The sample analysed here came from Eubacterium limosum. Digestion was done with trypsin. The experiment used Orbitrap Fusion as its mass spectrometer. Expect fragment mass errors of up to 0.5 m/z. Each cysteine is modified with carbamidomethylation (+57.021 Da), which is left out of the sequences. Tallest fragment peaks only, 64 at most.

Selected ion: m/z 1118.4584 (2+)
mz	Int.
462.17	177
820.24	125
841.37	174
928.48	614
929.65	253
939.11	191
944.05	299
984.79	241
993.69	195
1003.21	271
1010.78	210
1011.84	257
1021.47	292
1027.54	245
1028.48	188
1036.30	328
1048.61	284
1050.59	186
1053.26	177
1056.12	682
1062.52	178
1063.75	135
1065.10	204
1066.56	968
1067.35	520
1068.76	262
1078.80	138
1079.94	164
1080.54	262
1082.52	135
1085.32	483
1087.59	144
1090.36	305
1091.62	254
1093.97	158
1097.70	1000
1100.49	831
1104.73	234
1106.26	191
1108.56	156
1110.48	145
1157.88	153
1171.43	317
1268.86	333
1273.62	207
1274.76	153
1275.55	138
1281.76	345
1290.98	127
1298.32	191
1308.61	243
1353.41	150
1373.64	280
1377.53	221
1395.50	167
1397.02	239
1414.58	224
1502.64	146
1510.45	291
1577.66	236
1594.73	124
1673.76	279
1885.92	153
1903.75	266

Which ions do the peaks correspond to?
y4+ (462.17) | y7+ +DYT (841.37) | y8+ +S (928.48) | y9+ +V (1027.54) | y11+ +GS (1171.43) | y13+ +EN (1414.58) | b12+ (1308.61) | b13+ +S (1395.50) | b14+ +D (1510.45) | b15+ +Y (1673.76) | b17+ +TE (1903.75) | b13-H2O+ (1377.53) | y8+ iso1 (929.65) | y9+ iso1 (1028.48)

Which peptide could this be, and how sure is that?
  ITEM(ox)ESDENGSVSDYTEEGK (0.99)

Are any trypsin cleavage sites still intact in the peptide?
It has none.

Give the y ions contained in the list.
y4, y7, y8, y9, y11 and y13.

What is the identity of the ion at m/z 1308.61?
It is b12+ at m/z 1308.61: the first 12 residues (ITEMESDENGSV), charge 1+.

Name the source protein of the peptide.
HD domain-containing protein (PTZ04_19400, A0ABT5UTZ4), residues 197 to 216; number of other genes with the same peptide: 2.